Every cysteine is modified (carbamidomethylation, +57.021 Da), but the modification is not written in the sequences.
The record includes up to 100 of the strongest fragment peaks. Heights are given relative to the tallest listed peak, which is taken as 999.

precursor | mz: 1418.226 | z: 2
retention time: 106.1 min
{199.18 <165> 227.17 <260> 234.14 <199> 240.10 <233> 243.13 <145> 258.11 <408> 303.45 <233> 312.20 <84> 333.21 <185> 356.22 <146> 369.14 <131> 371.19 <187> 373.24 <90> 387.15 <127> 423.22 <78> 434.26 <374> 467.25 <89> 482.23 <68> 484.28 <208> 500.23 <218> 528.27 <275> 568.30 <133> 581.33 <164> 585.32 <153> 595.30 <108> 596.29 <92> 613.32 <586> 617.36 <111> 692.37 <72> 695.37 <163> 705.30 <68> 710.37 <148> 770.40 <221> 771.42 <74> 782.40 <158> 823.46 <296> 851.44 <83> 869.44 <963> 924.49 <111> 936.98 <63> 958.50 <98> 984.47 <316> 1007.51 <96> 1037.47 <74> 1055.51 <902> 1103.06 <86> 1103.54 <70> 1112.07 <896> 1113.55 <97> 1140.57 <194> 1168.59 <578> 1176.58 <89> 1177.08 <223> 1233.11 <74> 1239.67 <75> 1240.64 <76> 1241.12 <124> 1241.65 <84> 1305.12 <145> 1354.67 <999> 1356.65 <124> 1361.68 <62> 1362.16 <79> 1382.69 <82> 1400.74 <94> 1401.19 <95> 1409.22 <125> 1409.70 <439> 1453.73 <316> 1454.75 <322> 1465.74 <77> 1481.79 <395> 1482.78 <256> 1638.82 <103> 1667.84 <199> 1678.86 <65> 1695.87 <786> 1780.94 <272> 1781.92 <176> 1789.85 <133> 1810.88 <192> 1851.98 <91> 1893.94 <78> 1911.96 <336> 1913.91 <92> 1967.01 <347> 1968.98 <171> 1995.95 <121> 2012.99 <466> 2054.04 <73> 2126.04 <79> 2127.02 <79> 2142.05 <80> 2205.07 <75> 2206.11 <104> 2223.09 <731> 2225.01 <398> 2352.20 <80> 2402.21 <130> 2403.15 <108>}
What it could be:
  LLEQEPITTDGGKVWIADSSNFTVSK | 0.99
Mods: none | Formula: C126H199N31O43 | Explained intensity: 80% | Bond coverage: 23 of 25 | Protein match: Oxalate decarboxylase (BATR1942_14555, A0ABN3ZFJ5) | Organism: Bacillus atrophaeus | Precursor neutral mass: 2834.437 Da
Fragment matches: y2 = 234.14, y3 = 333.21, y4 = 434.26, y5 = 581.33, y6 = 695.37, y7 = 782.40, y8 = 869.44, y9 = 984.47, y10 = 1055.51, y11 = 1168.59, y12 = 1354.67, y13 = 1453.73, y15 = 1638.82, y16 = 1695.87, y17 = 1810.88, y18 = 1911.96, y19 = 2012.99, y20 = 2126.04, y21 = 2223.09, y21(2+) = 1112.07, y22 = 2352.20, y22(2+) = 1176.58, y23(2+) = 1240.64, y24(2+) = 1305.12, y25(2+) = 1361.68, b2 = 227.17, b3 = 356.22, b4 = 484.28, b5 = 613.32, b6 = 710.37, b7 = 823.46, b8 = 924.49, b10 = 1140.57, b13 = 1382.69, b14 = 1481.79, b15 = 1667.84, b16 = 1780.94, b17 = 1851.98, b18 = 1967.01, b19 = 2054.04, b22 = 2402.21, y8-18 = 851.44, y16-17 = 1678.86, y18-18 = 1893.94, y19-17 = 1995.95, y21-17 = 2206.11, y21-18(2+) = 1103.06, y21-17(2+) = 1103.54, b4-17 = 467.25, b5-18 = 595.30, b5-17 = 596.29, b6-18 = 692.37, a2 = 199.18, a5 = 585.32, precursor-18(2+) = 1409.22, precursor-17(2+) = 1409.70, internal EQ-18 = 240.10, internal LE = 243.13, internal EQ = 258.11, internal EQE-18 = 369.14, internal LEQ = 371.19, internal EQE = 387.15, internal LEQE = 500.23, internal PITTD = 528.27, y22(2+) isotope = 1177.08

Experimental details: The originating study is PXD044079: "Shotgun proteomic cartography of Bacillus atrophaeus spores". Species of origin: Bacillus atrophaeus ATCC 9372. Sample details: strain: ATCC 9372; material: spores; extract: SDS-PAGE single band, trypsin digest. Cleavage enzyme: trypsin. Tandem mass spectra were obtained on Q Exactive HF.